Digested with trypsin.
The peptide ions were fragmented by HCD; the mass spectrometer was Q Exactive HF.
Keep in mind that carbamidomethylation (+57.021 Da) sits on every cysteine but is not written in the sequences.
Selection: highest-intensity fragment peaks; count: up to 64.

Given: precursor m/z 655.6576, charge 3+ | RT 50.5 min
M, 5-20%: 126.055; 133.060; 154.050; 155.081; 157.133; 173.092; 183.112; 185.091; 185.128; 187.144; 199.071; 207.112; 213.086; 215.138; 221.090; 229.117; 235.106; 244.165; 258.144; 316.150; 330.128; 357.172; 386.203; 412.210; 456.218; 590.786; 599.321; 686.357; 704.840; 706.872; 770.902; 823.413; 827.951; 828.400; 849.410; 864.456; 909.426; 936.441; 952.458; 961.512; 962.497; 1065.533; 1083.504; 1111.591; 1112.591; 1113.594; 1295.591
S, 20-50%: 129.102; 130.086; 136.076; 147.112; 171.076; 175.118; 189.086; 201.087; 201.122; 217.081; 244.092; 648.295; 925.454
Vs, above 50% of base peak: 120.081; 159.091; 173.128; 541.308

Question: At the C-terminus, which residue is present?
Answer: Arginine, R.

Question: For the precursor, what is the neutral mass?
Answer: 1963.951 Da, i.e. (m/z − 1.00728) × 3.

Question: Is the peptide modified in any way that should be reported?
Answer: Yes, modified as follows: deamidation on N7.

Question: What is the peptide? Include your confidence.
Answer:
  TVDQLIN(+0.98)DLEHSSSIHR (high)

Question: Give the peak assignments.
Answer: a2 (173.128), y1 (175.118), b2-H2O (183.112), b2 (201.122), b3 (316.150), y7²⁺ (412.210), y10²⁺ (590.786), y5 (599.321), y11²⁺ (648.295), y6 (686.357), y12²⁺ (704.840), y7 (823.413), y8 (952.458), y9 (1065.533), y11 (1295.591)

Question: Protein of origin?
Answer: RING finger protein 17 (Rnf17, Q99MV7), residues 115 to 131.

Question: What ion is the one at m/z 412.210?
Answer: The ion y7²⁺ gives the peak at m/z 412.210; it corresponds to the last 7 residues (HSSSIHR), charge 2+.